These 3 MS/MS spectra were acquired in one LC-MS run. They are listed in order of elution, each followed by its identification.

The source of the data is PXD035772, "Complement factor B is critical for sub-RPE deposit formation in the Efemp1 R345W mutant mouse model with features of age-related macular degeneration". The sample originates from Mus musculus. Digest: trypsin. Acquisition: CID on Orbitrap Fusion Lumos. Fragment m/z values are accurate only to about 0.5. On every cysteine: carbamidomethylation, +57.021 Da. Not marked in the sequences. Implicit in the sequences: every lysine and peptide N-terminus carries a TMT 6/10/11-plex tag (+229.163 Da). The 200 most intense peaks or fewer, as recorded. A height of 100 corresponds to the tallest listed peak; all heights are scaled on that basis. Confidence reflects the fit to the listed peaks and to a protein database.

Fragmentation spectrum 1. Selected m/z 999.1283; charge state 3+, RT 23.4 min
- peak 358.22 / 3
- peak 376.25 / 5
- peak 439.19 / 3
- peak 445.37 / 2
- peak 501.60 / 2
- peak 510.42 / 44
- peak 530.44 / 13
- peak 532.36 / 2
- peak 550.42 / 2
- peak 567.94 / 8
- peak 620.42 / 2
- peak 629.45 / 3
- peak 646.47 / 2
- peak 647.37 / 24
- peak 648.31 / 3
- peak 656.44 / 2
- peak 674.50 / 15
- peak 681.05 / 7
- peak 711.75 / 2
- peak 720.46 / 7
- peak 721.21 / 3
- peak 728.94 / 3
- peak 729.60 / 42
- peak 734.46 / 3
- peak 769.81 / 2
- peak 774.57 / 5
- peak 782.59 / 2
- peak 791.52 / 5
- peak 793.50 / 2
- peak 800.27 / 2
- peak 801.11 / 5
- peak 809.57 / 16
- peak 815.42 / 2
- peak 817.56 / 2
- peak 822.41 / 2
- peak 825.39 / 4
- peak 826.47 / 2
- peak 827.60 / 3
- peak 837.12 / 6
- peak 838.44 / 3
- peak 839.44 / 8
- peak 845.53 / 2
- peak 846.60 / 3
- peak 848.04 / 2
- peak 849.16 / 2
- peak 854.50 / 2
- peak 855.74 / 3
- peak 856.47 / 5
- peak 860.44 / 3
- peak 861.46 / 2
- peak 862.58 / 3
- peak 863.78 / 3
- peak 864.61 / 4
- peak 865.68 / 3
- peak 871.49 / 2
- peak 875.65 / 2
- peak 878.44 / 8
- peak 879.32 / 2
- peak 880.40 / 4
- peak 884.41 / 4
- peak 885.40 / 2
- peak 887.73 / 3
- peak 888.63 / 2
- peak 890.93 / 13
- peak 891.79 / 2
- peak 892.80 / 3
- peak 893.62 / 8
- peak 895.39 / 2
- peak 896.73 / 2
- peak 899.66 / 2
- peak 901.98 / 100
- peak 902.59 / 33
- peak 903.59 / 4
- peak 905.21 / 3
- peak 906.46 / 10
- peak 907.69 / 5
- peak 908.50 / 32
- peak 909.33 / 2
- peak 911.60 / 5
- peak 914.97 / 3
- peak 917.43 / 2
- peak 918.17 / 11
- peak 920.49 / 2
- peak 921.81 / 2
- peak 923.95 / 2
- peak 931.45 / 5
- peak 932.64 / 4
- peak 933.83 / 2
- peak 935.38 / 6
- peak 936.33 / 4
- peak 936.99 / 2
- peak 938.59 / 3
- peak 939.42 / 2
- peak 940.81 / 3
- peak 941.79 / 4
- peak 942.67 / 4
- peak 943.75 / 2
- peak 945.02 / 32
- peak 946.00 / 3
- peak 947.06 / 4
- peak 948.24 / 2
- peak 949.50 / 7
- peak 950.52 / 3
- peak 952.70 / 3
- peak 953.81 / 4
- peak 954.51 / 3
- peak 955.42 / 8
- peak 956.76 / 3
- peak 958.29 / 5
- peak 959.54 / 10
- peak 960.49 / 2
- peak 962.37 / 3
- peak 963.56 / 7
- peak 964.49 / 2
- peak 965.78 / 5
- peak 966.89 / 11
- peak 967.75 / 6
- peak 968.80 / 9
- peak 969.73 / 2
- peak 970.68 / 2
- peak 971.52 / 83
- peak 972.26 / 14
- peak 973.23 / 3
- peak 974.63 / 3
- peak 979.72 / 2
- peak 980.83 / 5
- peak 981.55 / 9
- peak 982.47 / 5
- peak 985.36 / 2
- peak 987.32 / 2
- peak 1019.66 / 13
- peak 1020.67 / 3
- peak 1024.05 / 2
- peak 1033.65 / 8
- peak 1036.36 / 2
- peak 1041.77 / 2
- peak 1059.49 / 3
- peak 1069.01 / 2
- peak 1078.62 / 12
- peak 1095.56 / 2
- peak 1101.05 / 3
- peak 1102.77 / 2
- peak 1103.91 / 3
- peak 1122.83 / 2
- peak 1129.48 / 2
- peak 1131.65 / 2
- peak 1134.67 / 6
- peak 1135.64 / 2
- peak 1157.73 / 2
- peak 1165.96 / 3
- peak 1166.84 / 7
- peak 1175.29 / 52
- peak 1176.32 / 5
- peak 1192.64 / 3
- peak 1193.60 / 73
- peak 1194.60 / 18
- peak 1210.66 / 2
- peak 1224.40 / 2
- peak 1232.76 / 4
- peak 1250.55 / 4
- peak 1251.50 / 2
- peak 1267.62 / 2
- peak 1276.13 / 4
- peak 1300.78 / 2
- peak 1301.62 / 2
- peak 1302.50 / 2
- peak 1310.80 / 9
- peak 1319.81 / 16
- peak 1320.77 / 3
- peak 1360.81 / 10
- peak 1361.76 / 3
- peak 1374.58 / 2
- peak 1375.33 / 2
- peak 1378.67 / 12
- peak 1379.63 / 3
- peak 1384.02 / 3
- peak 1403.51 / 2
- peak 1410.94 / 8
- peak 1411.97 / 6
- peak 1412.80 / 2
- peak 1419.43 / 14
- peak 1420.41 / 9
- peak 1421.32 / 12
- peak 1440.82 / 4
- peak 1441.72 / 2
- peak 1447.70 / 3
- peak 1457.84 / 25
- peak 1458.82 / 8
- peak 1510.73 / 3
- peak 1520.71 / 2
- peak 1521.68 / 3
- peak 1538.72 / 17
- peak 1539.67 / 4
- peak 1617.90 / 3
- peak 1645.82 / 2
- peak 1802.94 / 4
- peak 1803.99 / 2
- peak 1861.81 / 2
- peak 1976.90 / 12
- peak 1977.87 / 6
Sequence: QSSDSGSAEN[+0.9840]GQCPPEDSSAGANRK
Reliability: confident, 99%
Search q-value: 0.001
Neutral mass: 2994.363 Da
Assigned peaks:
* 358.22 = b1+
* 445.37 = b2+
* 510.42 = y8++
* 646.47 = y3+
* 647.37 = b4+
* 648.31 = b4+ 13C
* 729.60 = y12++
* 734.46 = b5+
* 774.57 = y5+
* 791.52 = b6+
* 809.57 = y13++ or b14-H2O++
* 827.60 = y6-H2O+
* 860.44 = b7-H2O+
* 861.46 = b7-H2O+ 13C
* 878.44 = b7+
* 879.32 = b7+ 13C
* 901.98 = y15++
* 949.50 = b8+
* 959.54 = y16++
* 1019.66 = y8+
* 1020.67 = y8+ 13C
* 1078.62 = b9+
* 1134.67 = y9+
* 1135.64 = y9+ 13C
* 1175.29 = y21++
* 1193.60 = b10+
* 1194.60 = b10+ 13C
* 1250.55 = b11+
* 1251.50 = b11+ 13C
* 1276.13 = y23++
* 1310.80 = b24++ or y24-H2O++
* 1319.81 = y24++
* 1360.81 = y11+
* 1361.76 = y11+ 13C
* 1378.67 = b12+
* 1379.63 = b12+ 13C
* 1457.84 = y12+
* 1458.82 = y12+ 13C
* 1520.71 = b13-H2O+
* 1538.72 = b13+
* 1539.67 = b13+ 13C
* 1617.90 = y13+
* 1802.94 = y15+
* 1803.99 = y15+ 13C
* 1861.81 = b16+
* 1976.90 = b17+
* 1977.87 = b17+ 13C

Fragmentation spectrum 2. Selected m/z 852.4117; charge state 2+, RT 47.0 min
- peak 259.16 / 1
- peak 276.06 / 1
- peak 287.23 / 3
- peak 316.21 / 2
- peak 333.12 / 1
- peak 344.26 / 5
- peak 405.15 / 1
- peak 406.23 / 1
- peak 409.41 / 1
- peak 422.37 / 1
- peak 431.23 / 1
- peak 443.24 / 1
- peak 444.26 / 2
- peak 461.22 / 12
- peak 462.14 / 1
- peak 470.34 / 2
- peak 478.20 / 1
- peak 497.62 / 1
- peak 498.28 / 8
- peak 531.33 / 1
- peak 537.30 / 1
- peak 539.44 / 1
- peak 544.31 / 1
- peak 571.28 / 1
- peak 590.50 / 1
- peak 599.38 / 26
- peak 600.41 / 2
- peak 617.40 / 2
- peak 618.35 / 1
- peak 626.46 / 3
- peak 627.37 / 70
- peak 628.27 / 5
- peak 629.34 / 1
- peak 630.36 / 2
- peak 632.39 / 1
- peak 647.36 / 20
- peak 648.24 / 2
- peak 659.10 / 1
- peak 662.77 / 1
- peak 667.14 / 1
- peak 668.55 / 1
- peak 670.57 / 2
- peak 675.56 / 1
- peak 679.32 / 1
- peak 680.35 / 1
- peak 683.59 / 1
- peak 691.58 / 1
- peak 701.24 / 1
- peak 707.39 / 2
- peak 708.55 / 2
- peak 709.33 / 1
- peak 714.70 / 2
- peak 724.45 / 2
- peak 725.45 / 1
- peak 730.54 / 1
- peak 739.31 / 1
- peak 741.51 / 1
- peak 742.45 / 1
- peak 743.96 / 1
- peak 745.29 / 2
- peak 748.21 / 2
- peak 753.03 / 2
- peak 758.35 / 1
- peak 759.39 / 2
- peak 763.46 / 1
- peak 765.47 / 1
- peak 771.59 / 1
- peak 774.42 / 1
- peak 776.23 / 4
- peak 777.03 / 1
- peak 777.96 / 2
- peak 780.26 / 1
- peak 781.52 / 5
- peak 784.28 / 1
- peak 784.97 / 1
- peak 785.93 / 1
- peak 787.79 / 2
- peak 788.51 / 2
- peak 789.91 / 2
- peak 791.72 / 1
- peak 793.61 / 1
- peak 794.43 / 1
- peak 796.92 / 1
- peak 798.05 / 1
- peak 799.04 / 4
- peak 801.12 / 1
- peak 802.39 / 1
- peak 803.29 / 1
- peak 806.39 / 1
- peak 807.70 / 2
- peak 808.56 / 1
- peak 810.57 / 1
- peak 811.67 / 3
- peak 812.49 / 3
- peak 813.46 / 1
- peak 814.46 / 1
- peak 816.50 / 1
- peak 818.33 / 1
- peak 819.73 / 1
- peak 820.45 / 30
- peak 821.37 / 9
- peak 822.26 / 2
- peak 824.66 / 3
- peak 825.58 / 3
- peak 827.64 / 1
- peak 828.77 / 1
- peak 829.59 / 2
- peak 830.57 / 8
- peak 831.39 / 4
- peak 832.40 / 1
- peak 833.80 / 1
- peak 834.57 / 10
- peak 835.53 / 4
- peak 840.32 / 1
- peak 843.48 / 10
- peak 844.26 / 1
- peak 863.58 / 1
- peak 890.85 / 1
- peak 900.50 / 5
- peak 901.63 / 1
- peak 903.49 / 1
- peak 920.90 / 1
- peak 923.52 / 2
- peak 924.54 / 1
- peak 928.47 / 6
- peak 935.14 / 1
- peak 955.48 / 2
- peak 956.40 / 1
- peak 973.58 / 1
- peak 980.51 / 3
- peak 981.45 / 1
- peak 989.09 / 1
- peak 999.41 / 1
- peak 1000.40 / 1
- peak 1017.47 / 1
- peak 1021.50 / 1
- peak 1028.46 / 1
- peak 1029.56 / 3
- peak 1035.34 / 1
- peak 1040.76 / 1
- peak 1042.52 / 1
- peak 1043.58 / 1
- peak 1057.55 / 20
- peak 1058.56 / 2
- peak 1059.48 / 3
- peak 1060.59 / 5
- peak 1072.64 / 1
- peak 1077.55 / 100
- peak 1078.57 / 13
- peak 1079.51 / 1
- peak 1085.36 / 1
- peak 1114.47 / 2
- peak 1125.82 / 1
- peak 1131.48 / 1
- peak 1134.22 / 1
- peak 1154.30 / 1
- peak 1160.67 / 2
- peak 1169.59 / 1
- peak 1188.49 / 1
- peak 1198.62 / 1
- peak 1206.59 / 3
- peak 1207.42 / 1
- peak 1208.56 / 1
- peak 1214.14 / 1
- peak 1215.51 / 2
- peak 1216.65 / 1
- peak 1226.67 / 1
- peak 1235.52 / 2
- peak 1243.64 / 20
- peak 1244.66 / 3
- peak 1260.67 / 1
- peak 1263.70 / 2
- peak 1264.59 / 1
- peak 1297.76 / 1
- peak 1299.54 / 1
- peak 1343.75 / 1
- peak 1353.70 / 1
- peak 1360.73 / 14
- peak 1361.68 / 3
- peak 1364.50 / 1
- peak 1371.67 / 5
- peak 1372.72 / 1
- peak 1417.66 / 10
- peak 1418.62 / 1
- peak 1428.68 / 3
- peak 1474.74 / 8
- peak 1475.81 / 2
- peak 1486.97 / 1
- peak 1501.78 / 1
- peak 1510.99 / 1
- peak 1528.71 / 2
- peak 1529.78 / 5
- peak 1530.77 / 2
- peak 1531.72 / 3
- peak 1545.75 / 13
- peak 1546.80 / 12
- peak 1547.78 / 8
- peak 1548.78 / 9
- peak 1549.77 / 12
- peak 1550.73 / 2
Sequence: GGPGQ[+0.9840]PGFEGEQGTR
Reliability: confident, 99%
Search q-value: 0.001
Neutral mass: 1702.809 Da
Assigned peaks:
* 287.23 = b1+
* 344.26 = b2+
* 444.26 = y4-NH3+
* 461.22 = y4+
* 462.14 = y4+ 13C
* 498.28 = b4+
* 599.38 = a5+
* 627.37 = b5+
* 628.27 = b5+ 13C
* 647.36 = y6+
* 648.24 = y6+ 13C
* 707.39 = b6-NH3+
* 724.45 = b6+
* 725.45 = b6+ 13C
* 759.39 = y7-NH3+
* 781.52 = b7+
* 843.48 = p-H2O++
* 900.50 = a8+
* 923.52 = y8+
* 924.54 = y8+ 13C
* 928.47 = b8+
* 980.51 = y9+
* 981.45 = y9+ 13C
* 1029.56 = a9+
* 1057.55 = b9+
* 1058.56 = b9+ 13C
* 1059.48 = y10-H2O+
* 1060.59 = y10-NH3+
* 1077.55 = y10+
* 1078.57 = y10+ 13C
* 1114.47 = b10+
* 1206.59 = y11+
* 1207.42 = y11+ 13C
* 1243.64 = b11+
* 1244.66 = b11+ 13C
* 1263.70 = y12+
* 1264.59 = y12+ 13C
* 1360.73 = y13+
* 1361.68 = y13+ 13C
* 1371.67 = b12+
* 1372.72 = b12+ 13C
* 1417.66 = y14+
* 1418.62 = y14+ 13C
* 1428.68 = b13+
* 1529.78 = b14+
* 1530.77 = b14+ 13C

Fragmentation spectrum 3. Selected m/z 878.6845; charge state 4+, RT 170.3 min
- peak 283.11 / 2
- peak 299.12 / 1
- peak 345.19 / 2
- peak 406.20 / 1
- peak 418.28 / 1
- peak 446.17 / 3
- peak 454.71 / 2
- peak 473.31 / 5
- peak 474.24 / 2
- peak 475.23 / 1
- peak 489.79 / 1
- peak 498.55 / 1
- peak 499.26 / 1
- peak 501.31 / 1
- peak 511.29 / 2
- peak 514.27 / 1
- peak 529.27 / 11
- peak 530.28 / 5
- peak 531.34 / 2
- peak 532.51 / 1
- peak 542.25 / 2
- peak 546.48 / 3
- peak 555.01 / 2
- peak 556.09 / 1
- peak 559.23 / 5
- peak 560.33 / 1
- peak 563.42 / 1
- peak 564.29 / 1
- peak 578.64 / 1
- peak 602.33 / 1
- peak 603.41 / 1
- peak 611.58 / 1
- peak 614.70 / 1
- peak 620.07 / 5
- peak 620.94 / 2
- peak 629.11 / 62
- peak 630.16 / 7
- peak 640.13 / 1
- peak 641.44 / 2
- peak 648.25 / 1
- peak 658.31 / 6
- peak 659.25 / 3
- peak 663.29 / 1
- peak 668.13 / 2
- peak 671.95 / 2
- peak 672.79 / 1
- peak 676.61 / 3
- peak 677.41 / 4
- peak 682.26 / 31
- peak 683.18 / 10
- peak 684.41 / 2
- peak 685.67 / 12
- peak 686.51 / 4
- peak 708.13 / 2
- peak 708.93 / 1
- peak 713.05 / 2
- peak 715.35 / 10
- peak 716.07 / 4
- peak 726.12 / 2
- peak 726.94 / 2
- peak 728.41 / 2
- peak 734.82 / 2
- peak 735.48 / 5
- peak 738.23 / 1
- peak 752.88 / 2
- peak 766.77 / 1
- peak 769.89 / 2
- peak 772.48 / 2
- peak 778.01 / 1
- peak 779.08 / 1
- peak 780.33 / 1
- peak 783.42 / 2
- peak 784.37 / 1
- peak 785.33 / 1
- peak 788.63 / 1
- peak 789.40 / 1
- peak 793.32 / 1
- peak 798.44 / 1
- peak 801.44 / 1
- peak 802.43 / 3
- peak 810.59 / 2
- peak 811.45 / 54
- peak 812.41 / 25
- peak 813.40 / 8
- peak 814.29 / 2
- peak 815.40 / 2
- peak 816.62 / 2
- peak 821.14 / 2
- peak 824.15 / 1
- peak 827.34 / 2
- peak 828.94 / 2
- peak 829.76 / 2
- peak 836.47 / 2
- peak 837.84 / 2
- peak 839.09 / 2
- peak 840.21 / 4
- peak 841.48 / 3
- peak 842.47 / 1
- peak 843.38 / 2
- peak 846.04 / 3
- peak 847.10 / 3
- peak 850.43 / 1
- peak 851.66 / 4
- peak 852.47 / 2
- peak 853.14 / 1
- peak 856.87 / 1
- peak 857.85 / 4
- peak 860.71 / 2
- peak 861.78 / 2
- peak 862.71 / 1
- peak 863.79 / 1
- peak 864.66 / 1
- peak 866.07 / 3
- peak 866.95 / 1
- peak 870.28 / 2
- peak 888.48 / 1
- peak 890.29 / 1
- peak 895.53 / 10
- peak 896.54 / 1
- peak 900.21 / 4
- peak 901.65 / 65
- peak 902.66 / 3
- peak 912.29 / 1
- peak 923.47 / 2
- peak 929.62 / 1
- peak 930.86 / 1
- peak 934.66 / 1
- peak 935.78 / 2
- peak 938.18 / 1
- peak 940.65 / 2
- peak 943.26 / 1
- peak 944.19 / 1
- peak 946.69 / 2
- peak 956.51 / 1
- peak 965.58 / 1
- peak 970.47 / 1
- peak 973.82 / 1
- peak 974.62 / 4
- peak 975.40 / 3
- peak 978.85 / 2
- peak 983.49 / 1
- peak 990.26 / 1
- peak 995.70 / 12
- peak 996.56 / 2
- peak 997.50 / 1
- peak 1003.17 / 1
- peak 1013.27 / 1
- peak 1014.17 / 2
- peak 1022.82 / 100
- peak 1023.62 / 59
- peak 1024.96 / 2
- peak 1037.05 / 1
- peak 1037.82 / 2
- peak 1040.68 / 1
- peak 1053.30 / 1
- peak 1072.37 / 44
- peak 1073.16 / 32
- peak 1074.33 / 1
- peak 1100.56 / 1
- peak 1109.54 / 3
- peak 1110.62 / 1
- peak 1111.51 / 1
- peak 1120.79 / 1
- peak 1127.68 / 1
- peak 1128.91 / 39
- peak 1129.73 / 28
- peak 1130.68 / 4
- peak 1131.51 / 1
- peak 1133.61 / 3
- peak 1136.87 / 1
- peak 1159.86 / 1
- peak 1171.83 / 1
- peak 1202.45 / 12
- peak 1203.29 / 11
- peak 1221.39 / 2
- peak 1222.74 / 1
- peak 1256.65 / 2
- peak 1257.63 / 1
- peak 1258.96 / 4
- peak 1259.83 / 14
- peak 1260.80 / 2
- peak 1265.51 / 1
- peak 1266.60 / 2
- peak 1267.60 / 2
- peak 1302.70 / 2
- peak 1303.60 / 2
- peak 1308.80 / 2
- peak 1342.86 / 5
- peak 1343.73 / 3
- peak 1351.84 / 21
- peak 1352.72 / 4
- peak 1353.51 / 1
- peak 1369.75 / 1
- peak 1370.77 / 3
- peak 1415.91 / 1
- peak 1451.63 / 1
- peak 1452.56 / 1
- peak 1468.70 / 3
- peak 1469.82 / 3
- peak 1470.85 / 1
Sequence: DPSPGQPSNFIVPFQEQAW[+31.9898]QRPDGQPATR
Reliability: fairly confident, 85%
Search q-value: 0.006
Neutral mass: 3510.709 Da
Assigned peaks:
* 345.19 = b1+
* 529.27 = b3+
* 530.28 = b3+ 13C
* 629.11 = y6+
* 630.16 = y6+ 13C
* 682.26 = y17+++
* 685.67 = b11++
* 715.35 = y18+++
* 811.45 = b6+
* 812.41 = b6+ 13C
* 841.48 = y8+
* 842.47 = y8+ 13C
* 895.53 = y23-H2O+++ or y23-NH3+++
* 1022.82 = y17++
* 1072.37 = y18++
* 1109.54 = b9+
* 1110.62 = b9+ 13C
* 1128.91 = y19++
* 1202.45 = y20++
* 1256.65 = b10+
* 1257.63 = b10+ 13C
* 1468.70 = b12+
* 1469.82 = b12+ 13C